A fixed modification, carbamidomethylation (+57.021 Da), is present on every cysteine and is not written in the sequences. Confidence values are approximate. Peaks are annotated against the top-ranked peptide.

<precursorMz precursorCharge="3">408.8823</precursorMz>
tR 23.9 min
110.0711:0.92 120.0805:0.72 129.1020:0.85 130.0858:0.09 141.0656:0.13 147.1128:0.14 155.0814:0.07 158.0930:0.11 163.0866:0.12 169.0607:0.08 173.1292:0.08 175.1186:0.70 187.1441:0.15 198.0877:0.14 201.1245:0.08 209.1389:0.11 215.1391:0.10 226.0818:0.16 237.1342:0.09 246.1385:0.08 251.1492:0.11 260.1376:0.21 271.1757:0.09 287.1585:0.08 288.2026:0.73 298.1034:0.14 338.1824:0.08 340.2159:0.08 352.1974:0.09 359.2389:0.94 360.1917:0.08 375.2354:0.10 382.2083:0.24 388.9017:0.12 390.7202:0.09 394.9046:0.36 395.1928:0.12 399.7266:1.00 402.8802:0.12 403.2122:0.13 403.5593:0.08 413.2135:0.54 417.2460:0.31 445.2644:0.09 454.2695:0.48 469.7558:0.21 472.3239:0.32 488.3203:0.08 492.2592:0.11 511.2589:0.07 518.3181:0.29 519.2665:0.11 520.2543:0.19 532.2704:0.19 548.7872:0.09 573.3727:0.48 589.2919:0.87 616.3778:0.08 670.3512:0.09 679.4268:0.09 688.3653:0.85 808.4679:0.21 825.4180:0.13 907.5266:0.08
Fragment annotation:
175.1186  y_1
288.2026  y_2
417.2460  y_3
532.2704  y_4
589.2919  y_5
688.3653  y_6
825.4180  y_7
413.2135  y_7++
469.7558  y_8++
548.7872  y_10++
271.1757  y_2-NH3
670.3512  y_6-H2O
169.0607  b_2-NH3
382.2083  b_4-H2O
519.2665  b_5-H2O
520.2543  b_5-NH3
260.1376  b_5-H2O++
338.1824  b_7-H2O++
158.0930  a_2
402.8802  parent-H2O+++
187.1441  internal TL-CO
209.1389  internal HV-CO
215.1391  internal TL
237.1342  internal HV
251.1492  internal LH
352.1974  internal TLH
110.0711  H immonium
403.2122  parent-H2O+++ isotope
Candidate sequences:
1) QGTLHVGDEIR (99%)
Calculated monoisotopic mass: 1223.6258 Da
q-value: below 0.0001

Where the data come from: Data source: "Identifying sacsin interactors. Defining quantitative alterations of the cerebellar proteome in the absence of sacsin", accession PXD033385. Species listed for the study: Homo sapiens and Mus musculus. The sample: strain: C57BL/6; material: cerebellum; genotype: wild type; extract: whole tissue lysate (8 M urea); method: Orbitrap Exploris 480. Proteins were proteolysed with trypsin. Frag. method: HCD.